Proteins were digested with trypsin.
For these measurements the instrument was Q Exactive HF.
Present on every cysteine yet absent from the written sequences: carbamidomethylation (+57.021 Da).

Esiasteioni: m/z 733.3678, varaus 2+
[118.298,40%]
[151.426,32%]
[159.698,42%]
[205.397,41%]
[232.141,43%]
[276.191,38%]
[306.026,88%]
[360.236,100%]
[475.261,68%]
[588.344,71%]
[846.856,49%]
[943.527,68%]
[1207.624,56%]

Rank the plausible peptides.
{"EETYNQLLDKGR": 0.99}

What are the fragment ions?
[(232.141, "y2"), (360.236, "y3"), (475.261, "y4"), (588.344, "y5"), (943.527, "y8"), (1207.624, "y10")]

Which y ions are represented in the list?
y2, y3, y4, y5, y8 and y10.

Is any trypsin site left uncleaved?
Cleavage was missed after K10, for a total of 1.

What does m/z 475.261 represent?
m/z 475.261: y4, the last 4 residues (DKGR), charge 1+.

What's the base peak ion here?
Identity of m/z 360.236: y3 - the last 3 residues (KGR), charge 1+.